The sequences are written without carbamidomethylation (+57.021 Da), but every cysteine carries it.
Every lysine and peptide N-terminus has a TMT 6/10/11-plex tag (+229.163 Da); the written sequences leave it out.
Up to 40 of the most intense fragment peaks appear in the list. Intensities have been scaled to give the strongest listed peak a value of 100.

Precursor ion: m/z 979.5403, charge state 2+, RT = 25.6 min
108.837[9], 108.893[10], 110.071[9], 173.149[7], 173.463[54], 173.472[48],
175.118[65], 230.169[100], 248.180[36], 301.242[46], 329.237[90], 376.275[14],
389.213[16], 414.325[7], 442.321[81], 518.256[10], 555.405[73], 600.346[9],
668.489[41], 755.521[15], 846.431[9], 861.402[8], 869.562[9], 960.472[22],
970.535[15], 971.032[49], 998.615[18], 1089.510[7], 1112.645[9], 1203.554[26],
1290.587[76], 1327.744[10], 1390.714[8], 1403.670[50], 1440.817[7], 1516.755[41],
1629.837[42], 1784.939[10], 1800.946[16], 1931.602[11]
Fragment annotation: {"y1 +R": 175.118, "y3 +VD": 389.213, "y4 +E": 518.256, "y7 +SQI": 846.431, "y8 +N": 960.472, "y9 +E": 1089.510, "y10 +N": 1203.554, "y11 +S": 1290.587, "y12 +L": 1403.670, "y13 +L": 1516.755, "y14 +I": 1629.837, "b1 +V": 329.237, "b2 +I": 442.321, "b3 +L": 555.405, "b4 +L": 668.489, "b5 +S": 755.521, "b6 +N": 869.562, "b8 +EN": 1112.645, "b10 +SQ": 1327.744, "b11 +I": 1440.817, "a1": 301.242, "a2": 414.325, "precursor-H2O++": 970.535, "precursor-NH3++": 971.032, "intact tag": 230.169}
Rank 1: VILLSNENSQIEVDR (confidence 0.99)
Calculated monoisotopic mass: 1957.0683 Da
Bond coverage: 12 of 14
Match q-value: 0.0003
Protein's organism: Chaetomium thermophilum
Observed mass: 1957.066 Da

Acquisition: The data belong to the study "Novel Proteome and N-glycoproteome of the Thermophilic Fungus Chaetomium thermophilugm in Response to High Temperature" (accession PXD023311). Species sampled: Thermochaetoides thermophila. Sample details: strain: CGMCC 3.17990; material: mycelium; medium: CCM medium; time: 3 days growth; temperature: 30, 50 and 55 °C mixed in one TMT set; fraction: 13. The protease here was trypsin. Mass spectrometer: Q Exactive Plus. Fragmentation method: HCD.